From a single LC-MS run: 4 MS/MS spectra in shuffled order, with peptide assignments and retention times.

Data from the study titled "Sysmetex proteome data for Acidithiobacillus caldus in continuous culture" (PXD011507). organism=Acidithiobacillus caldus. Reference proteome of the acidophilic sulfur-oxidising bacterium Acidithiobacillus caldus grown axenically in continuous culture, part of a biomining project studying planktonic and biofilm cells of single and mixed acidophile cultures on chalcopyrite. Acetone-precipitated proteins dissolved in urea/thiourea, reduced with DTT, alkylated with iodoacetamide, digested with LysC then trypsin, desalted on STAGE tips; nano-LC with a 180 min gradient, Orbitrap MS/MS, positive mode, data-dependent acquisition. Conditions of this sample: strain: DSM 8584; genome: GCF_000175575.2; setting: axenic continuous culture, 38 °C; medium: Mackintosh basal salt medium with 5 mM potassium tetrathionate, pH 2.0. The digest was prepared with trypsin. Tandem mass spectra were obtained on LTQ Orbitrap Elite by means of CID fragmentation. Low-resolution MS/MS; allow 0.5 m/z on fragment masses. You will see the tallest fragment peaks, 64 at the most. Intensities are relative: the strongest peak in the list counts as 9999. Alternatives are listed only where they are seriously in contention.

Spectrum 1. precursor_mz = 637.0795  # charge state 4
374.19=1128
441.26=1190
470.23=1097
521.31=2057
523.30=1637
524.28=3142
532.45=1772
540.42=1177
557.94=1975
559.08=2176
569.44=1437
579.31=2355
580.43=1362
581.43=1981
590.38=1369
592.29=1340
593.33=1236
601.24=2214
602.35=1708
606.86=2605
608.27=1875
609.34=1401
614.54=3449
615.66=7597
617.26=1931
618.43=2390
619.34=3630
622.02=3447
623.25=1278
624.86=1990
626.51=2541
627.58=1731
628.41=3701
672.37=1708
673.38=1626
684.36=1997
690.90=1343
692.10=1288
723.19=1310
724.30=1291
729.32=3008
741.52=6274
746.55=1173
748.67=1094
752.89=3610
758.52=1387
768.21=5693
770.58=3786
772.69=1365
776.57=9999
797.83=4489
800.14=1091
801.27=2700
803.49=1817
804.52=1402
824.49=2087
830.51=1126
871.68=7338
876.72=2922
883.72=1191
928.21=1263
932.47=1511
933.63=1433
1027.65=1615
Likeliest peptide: FAAADGGTLFLDEISELSKPHQAK
Conf.: very strong, 99%
Other contenders: none
Annotated peaks:
y22+++: 776.57
y15++: 871.68
y13++: 741.52
y14++: 797.83
y16+++ or y11++: 619.34
y21+++: 752.89
y20+++: 729.32
b12-H2O++ or y15+++: 581.43
b7+ or b12++: 590.38
y16++: 928.21
Retention time: 70.2 min

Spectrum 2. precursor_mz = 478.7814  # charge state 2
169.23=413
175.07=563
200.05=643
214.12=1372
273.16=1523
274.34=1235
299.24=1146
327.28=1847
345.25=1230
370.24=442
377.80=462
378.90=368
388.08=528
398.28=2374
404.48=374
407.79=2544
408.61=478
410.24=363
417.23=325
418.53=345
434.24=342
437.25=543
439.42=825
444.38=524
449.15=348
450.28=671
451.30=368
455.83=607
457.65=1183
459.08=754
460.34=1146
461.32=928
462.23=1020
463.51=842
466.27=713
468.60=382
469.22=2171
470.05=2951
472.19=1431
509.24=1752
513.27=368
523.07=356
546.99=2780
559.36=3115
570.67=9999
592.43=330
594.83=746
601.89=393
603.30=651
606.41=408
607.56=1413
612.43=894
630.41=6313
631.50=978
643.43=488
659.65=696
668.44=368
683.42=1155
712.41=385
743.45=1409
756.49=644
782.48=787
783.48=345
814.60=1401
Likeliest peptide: AAALADVAVR
Conf.: very strong, 99%
Other contenders: none
Annotated peaks:
y6+: 630.41
y5+: 559.36
prec-H2O++: 470.05
y8++: 407.79
b5+: 398.28
b4+: 327.28
y7+: 743.45
y8+: 814.60
b3+: 214.12
y3+: 345.25
b8+: 683.42
a4+: 299.24
y6+ isotope: 631.50
b7+ or y6-H2O+: 612.43
b9+: 782.48
y1+: 175.07
y4+: 444.38
a5+: 370.24
b6+: 513.27
b9+ isotope: 783.48
Retention time: 38.0 min

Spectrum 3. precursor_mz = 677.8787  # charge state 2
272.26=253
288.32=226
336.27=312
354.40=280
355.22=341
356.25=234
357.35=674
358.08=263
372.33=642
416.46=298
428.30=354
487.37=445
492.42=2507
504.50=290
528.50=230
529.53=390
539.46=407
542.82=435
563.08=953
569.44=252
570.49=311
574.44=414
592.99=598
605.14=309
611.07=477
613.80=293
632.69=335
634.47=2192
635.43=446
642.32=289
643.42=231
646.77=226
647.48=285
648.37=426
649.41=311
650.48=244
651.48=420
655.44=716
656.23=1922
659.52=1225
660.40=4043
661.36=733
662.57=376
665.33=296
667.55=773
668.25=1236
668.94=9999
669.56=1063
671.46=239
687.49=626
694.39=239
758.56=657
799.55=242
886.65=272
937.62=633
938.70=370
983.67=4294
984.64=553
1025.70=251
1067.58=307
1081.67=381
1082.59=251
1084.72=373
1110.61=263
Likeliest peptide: QAATPGAALSGAALR
Conf.: very strong, 99%
Other contenders: none
Annotated peaks:
prec-H2O++: 668.94
y11+: 983.67
y11++: 492.42
y8+: 758.56
b4+: 372.33
y7+: 687.49
y11+ isotope: 984.64
y5+: 487.37
b8-NH3+: 651.48
y6+: 574.44
y12+: 1084.72
b4-NH3+: 355.22
b13+: 1067.58
y10+: 886.65
y2+: 288.32
Retention time: 40.9 min

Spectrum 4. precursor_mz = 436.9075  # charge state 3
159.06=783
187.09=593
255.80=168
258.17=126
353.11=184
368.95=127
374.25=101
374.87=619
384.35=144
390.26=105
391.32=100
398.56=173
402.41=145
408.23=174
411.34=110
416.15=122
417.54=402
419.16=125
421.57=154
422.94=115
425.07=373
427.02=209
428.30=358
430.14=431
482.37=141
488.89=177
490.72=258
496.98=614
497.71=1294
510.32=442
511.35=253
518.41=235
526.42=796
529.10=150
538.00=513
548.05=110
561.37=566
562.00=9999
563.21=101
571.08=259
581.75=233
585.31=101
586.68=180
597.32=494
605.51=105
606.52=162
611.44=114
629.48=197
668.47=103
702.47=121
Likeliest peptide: SVAAQAEHLGIGR
Conf.: very strong, 99%
Other contenders: none
Annotated peaks:
y11++: 562.00
y10++: 526.42
a2+: 159.06
b2+: 187.09
b6-H2O+: 510.32
y9++: 490.72
y8++: 427.02
Retention time: 37.0 min